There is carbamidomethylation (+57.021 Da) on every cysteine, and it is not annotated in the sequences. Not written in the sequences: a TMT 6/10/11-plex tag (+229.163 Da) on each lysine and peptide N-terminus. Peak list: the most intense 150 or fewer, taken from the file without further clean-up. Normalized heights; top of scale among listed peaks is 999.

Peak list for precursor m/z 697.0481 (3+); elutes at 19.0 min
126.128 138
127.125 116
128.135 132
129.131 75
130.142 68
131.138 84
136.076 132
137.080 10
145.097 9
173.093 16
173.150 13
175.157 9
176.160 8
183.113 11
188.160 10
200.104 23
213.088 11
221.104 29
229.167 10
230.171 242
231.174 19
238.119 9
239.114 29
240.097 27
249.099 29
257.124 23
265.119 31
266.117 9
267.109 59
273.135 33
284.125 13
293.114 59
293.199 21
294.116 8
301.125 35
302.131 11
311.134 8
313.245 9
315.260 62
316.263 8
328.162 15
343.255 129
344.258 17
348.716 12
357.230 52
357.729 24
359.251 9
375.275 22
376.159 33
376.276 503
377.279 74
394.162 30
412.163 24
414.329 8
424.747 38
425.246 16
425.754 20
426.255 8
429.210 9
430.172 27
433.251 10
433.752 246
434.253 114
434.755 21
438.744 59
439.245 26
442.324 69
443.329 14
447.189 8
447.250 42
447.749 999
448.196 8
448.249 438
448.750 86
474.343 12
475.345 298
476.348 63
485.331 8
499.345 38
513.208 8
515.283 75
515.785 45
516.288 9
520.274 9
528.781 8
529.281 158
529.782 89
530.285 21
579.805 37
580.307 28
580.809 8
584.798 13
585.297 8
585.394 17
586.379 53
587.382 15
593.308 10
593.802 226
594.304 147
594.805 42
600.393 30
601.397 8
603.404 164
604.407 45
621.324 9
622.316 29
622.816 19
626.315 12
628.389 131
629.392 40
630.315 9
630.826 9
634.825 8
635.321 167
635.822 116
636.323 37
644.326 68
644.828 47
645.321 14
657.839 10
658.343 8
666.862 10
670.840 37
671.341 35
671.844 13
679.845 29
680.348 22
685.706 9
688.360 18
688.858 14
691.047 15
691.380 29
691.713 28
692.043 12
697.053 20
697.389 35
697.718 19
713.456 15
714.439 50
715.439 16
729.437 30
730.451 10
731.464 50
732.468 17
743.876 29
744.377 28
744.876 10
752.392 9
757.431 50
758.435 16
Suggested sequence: IVGEEHYETAQQVK
Est. probability: 99%
Molecular formula: C87[13C]8H151N21[15N]2O29
Precursor neutral mass: 2088.122 Da
Fragment ions: 447.749 [b(6)²⁺] | 376.276 [y(1)] | 448.249 [b(6)²⁺ isotope] | 475.345 [y(2)] | 230.171 [whole tag] | 593.802 [b(8)²⁺] | 635.321 [b(9)-H2O²⁺] | 603.404 [y(3)] | 529.281 [b(7)²⁺] | 594.304 [b(8)²⁺ isotope] | 126.128 [reporter ion] | 128.135 [reporter ion] | 136.076 [Imm-Y] | 628.389 [b(4)] | 343.255 [b(1)] | 635.822 [b(9)-H2O²⁺ isotope] | 127.125 [reporter ion] | 529.782 [b(7)²⁺ isotope] | 448.750 [b(6)²⁺ 2nd isotope] | 131.138 [reporter ion] | 129.131 [reporter ion] | 377.279 [y(1) isotope] | 442.324 [b(2)] | 130.142 [reporter ion] | 644.326 [b(9)²⁺] | 476.348 [y(2) isotope] | 315.260 [a(1)] | 438.744 [b(6)-H2O²⁺] | 293.114 [internal YE] | 267.109 [internal EH] | 586.379 [y(3)-NH3] | 731.464 [y(4)] | 714.439 [y(4)-NH3] | 757.431 [b(5)] | 644.828 [b(9)²⁺ isotope] | 604.407 [y(3) isotope] | 594.805 [b(8)²⁺ 2nd isotope] | 629.392 [b(4) isotope] | 499.345 [b(3)] | 670.840 [b(10)-H2O²⁺] | 636.323 [b(9)-H2O²⁺ 2nd isotope] | 671.341 [b(10)-H2O²⁺ isotope] | 697.389 [precursor³⁺ isotope] | 265.119 [internal YE-CO] | 600.393 [a(4)] | 394.162 [internal YET] | 729.437 [a(5)] | 743.876 [b(11)²⁺] | 249.099 [internal EH-H2O] | 691.380 [precursor-NH3³⁺] | 679.845 [b(10)²⁺] | 239.114 [internal EH-CO] | 744.377 [b(11)²⁺ isotope] | 691.713 [precursor-NH3³⁺ isotope] | 430.172 [internal EHY] | 439.245 [b(6)-H2O²⁺ isotope] | 412.163 [internal EHY-H2O] | 200.104 [internal AQ] | 257.124 [internal QQ] | 680.348 [b(10)²⁺ isotope] | 530.285 [b(7)²⁺ 2nd isotope] | 697.053 [precursor³⁺] | 697.718 [precursor³⁺ 2nd isotope] | 231.174 [whole tag isotope] | 344.258 [b(1) isotope] | 585.394 [y(3)-H2O] | 732.468 [y(4) isotope] | 173.093 [internal TA] | 758.435 [b(5) isotope] | 715.439 [y(4)-NH3 isotope] | 691.047 [precursor-H2O³⁺] | 587.382 [y(3)-NH3 isotope] | 328.162 [internal AQQ] | 713.456 [y(4)-H2O] | 443.329 [b(2) isotope] | 671.844 [b(10)-H2O²⁺ 2nd isotope] | 584.798 [b(8)-H2O²⁺] | 692.043 [precursor-NH3³⁺ 2nd isotope] | 744.876 [b(11)²⁺ 2nd isotope] | 137.080 [Imm-Y isotope] | 666.862 [y(9)²⁺] | 359.251 [y(1)-NH3] | 145.097 [internal TA-CO] | 429.210 [internal TAQQ] | 520.274 [b(7)-H2O²⁺] | 414.329 [a(2)] | 294.116 [internal YE isotope] | 316.263 [a(1) isotope] | 601.397 [a(4) isotope] | 585.297 [b(8)-H2O²⁺ isotope]

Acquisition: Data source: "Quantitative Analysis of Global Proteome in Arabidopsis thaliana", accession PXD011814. The sample under study is from Arabidopsis thaliana. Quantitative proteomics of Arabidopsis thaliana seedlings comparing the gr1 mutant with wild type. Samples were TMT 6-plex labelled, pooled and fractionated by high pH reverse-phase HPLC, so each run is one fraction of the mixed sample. Conditions of this sample: material: seedling. Protein cleavage by trypsin. Spectra were recorded on Q Exactive using HCD fragmentation.